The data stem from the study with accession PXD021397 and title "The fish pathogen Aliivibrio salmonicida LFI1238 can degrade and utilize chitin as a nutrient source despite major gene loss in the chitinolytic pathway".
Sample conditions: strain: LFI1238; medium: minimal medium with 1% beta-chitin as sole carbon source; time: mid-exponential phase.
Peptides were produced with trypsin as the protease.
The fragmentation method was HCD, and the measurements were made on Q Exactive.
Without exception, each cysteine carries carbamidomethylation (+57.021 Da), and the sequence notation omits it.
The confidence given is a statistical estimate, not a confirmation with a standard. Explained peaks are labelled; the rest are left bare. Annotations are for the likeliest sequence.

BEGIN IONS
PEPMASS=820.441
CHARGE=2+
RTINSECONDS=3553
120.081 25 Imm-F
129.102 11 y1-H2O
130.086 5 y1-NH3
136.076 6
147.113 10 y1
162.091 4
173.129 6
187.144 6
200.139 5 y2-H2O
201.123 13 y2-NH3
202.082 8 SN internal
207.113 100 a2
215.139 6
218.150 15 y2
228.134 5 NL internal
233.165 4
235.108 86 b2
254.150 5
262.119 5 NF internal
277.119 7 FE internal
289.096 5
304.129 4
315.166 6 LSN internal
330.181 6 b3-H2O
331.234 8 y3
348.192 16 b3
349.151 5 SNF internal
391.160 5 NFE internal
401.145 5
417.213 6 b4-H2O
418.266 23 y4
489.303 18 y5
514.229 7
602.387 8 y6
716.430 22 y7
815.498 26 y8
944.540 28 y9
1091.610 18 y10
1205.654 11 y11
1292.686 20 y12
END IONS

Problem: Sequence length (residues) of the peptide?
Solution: 15 residues in total.

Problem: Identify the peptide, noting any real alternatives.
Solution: SFLSNFEVNLASLAK
Assignment confidence: firm, 99%
Other candidates: n/a

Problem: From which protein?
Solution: Glutamate synthase [NADPH] large chain (gltB, B6EKZ4), residues 1473 to 1487.

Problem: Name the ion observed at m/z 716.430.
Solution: You are looking at y7 at m/z 716.430, which corresponds to the last 7 residues (NLASLAK), charge 1+.